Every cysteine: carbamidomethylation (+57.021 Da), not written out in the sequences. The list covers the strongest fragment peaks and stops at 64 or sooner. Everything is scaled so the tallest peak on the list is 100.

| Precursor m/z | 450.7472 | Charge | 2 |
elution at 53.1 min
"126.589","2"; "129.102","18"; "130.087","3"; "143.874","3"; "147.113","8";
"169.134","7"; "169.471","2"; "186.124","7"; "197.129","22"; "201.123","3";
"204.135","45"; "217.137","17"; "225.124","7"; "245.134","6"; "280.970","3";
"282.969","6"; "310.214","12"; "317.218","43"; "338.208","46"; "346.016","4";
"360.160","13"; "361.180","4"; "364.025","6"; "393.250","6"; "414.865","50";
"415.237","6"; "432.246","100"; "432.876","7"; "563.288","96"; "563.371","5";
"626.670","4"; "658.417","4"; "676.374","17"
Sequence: (pyro)-QLLMDLGK
Confidence: very strong, 99%
Mods: cyclisation to pyroglutamate on the N-terminus
Mass error: +1.3 ppm
Explained intensity: 79%
Species: Homo sapiens
Ions assigned: y1 147.113, y2 204.135, y3 317.218, y4 432.246, y5 563.288, y6 676.374, b2 225.124, b3 338.208, y1-H2O 129.102, y1-NH3 130.087, y2-H2O 186.124, a2 197.129, a3 310.214, LM-CO internal 217.137, LM internal 245.134, LMD internal 360.160

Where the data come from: The sample was prepared from Homo sapiens. enzyme=trypsin. For these spectra the fragmentation method was HCD.